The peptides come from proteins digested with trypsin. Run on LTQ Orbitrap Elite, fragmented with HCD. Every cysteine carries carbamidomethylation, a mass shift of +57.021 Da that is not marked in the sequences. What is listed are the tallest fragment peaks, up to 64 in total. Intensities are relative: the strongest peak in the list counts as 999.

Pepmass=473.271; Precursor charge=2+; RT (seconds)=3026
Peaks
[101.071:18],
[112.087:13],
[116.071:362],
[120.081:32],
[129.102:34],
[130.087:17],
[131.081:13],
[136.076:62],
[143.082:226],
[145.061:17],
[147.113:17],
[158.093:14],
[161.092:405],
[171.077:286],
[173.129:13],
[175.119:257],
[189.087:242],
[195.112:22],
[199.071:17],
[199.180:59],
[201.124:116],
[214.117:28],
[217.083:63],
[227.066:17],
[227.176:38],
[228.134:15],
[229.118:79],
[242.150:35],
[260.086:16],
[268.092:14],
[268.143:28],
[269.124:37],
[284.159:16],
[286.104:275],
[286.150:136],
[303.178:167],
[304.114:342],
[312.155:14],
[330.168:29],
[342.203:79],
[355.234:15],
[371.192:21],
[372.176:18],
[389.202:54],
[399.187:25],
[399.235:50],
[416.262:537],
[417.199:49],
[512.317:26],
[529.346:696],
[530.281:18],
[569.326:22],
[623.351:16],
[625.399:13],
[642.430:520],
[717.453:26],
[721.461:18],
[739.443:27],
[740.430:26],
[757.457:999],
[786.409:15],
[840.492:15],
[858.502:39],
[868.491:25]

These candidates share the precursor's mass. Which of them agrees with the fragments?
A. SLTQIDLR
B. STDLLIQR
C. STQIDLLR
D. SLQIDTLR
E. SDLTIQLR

Selected: B, STDLLIQR. Matching b and y ions: 3 for A, 11 for B, 4 for C, 3 for D and 6 for E.

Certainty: high
Annotated peaks: 757.46 y_6; 529.35 y_4; 416.26 y_3; 642.43 y_5; 161.09 a_2; 304.11 b_3; 171.08 b_2-18; 286.10 b_3-18; 175.12 y_1; 189.09 b_2; 303.18 y_2; 286.15 y_2-17; 201.12 internal DL-28; 342.20 internal DLL; 229.12 internal DL; 217.08 internal TD; 199.18 internal LL-28; 389.20 a_4; 399.24 y_3-17; 417.20 b_4; 858.50 y_7; 227.18 internal LL; 242.15 internal IQ; 330.17 internal TDL; 739.44 y_6-18; 512.32 y_4-17; 740.43 y_6-17; 399.19 b_4-18; 530.28 b_5; 101.07 Imm-Q; 199.07 internal TD-18; 840.49 y_7-18; 355.23 internal LIQ; 158.09 y_1-17; 312.16 internal TDL-18; 112.09 Imm-R-17; 625.40 y_5-17